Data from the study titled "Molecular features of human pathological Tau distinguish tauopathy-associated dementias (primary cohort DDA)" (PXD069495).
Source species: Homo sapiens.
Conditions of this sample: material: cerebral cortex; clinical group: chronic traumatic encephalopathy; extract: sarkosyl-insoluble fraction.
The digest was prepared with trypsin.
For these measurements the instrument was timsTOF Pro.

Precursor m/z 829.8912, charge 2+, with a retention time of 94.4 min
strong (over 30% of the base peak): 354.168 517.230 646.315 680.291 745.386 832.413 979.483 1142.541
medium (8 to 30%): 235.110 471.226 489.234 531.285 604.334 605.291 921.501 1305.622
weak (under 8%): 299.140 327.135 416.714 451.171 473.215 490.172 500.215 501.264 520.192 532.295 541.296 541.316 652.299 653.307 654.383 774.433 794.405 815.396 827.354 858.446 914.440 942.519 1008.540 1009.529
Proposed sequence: [Gln->pyro-Glu]-QIEYYFSVDNLER
Conf.: very strong
PTMs: cyclisation to pyroglutamate on the N-terminus
Elemental formula: C76H107N17O25
Calculated monoisotopic mass: 1657.7624 Da
Error: +3.3 ppm
Explained intensity: 82%
Cleavages seen: 7 of 12
From protein: La-related protein 1 (LARP1, Q6PKG0)
Protein's organism: Homo sapiens
Stretches of unproven order: Q1-E3, N10-R13
Ions assigned: [(979.48, "y8"), (832.41, "y7"), (517.23, "b4"), (646.32, "y5"), (354.17, "b3"), (1142.54, "y9"), (745.39, "y6"), (680.29, "b5"), (489.23, "a4"), (531.29, "y4"), (235.11, "internal FS"), (1305.62, "y10"), (299.14, "internal YY-CO"), (327.14, "internal YY"), (815.40, "y7-NH3"), (653.31, "y10++"), (827.35, "b6"), (652.30, "a5"), (416.71, "y7++")]